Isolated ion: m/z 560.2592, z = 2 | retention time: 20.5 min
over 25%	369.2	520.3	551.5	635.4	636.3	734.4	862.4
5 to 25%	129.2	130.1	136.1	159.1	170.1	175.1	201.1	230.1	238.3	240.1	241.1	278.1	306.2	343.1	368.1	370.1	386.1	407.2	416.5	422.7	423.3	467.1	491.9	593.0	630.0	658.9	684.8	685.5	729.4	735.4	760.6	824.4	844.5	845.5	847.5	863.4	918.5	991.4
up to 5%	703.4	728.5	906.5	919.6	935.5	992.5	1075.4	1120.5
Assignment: QEQVDLECR
Estimated confidence: almost certain
Monoisotopic mass: 1118.5026 Da
Explained intensity: 67%
Bond coverage: 8 of 8
Protein: Nuclear receptor corepressor 1 (Ncor1, Q60974)
Taxon: Mus musculus
Precursor neutral mass: 1118.504 Da
Residues whose order the peaks leave open: none
Ions assigned: 551.5 [p-H2O++] | 635.4 [y5] | 520.3 [y4] | 369.2 [b3-NH3] | 734.4 [y6] | 636.3 [y5 M+1] | 862.4 [y7] | 278.1 [y2] | 407.2 [y3] | 863.4 [y7 M+1] | 175.1 [y1] | 241.1 [b2-NH3] | 240.1 [b2-H2O] | 845.5 [y7-NH3] | 735.4 [y6 M+1] | 230.1 [a2] | 368.1 [b3-H2O or y6++] | 370.1 [b3-NH3 M+1] | 685.5 [a6] | 991.4 [y8] | 844.5 [y7-H2O] | 824.4 [b7-H2O] | 386.1 [b3] | 992.5 [y8 M+1]

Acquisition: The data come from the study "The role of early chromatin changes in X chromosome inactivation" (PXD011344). This one is from Mus musculus. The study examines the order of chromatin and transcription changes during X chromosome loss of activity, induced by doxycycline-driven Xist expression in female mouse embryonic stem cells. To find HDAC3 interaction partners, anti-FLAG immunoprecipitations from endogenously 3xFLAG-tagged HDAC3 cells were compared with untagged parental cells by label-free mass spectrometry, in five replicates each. Digestion protease: trypsin. Instrument and fragmentation method: Orbitrap Fusion, HCD. Fragment m/z values are accurate only to about 0.5.